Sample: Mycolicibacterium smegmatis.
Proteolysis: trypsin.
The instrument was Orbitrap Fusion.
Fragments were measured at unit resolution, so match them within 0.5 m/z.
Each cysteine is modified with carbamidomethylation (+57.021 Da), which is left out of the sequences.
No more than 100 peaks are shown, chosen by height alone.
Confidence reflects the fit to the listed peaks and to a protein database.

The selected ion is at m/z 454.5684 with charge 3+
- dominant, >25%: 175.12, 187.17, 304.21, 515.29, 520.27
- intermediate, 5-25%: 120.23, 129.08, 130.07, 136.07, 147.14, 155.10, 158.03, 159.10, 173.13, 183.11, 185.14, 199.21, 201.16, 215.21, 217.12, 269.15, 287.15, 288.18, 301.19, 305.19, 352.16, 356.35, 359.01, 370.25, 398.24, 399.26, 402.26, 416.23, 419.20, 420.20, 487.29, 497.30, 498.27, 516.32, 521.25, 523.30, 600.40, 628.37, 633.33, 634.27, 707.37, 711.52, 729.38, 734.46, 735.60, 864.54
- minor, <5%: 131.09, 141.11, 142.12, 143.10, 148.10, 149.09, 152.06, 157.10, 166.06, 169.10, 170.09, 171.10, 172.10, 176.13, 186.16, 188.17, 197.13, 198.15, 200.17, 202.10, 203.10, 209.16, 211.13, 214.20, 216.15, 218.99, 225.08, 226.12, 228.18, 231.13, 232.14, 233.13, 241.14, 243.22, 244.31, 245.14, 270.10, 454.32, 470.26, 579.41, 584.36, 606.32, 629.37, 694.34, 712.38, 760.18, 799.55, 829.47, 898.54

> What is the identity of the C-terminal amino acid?
Arginine (R)

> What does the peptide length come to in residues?
It contains 12 residues.

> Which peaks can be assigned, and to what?
175.12 y1, 304.21 y2, 419.20 y3, 520.27 y4, 633.33 y5, 734.46 y6, 301.19 b3, 416.23 b4, 515.29 b5, 628.37 b6, 729.38 b7, 287.15 y2-NH3, 398.24 b4-H2O, 497.30 b5-H2O, 487.29 a5, 420.20 y3 isotope, 516.32 b5 isotope, 521.25 y4 isotope, 629.37 b6 isotope, 634.27 y5 isotope, 735.60 y6 isotope

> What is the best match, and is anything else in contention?
KGDDVLTITDER - 99%

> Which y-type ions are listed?
y1, y2, y3, y4, y5 and y6.

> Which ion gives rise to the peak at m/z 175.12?
m/z 175.12 is due to y1, that is, the last residue (R), charge 1+.